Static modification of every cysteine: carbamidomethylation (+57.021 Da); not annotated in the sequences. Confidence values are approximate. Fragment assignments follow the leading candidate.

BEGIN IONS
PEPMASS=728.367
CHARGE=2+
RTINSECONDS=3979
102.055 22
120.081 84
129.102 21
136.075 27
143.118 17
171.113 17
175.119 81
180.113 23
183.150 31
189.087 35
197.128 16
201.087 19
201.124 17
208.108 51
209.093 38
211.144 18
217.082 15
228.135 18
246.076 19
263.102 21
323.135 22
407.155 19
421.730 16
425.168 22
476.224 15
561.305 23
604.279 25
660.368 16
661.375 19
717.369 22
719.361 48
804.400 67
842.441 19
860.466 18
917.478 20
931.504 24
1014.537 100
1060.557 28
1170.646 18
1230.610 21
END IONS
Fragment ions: 175.119 y1 | 183.150 internal PL-CO | 189.087 internal DT-CO | 201.124 internal LS | 208.108 b2-H2O | 209.093 b2-NH3 | 211.144 internal PL | 217.082 internal DT | 323.135 b3-H2O | 425.168 b4-NH3 | 476.224 y3 | 604.279 y4 | 717.369 y5 | 719.361 parent-H2O++ | 804.400 y6 | 917.478 y7 | 1014.537 y8 | 1230.610 y10
Assignment: QPDTPLSIQWDR, 99%
PTMs: none | Molecular formula: C64H98N18O21 | Theoretical neutral mass: 1454.7154 Da | Bonds covered: 8 of 11 | From protein: Prolyl endopeptidase (PHATRDRAFT_24161, B7GEE0) | Position in protein: 204-215 | Organism: Phaeodactylum tricornutum | Order not fixed by the main ion series: Q1-P2, D3-T4, W10-D11

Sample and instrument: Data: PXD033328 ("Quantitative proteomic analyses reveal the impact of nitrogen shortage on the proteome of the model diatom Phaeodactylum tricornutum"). Sample from Phaeodactylum tricornutum. The sample: strain: Pt1 CCMP2561; material: cells; time: 7 days. The peptides come from proteins digested with trypsin. Fragmentation was carried out by HCD, with Q Exactive HF as the instrument.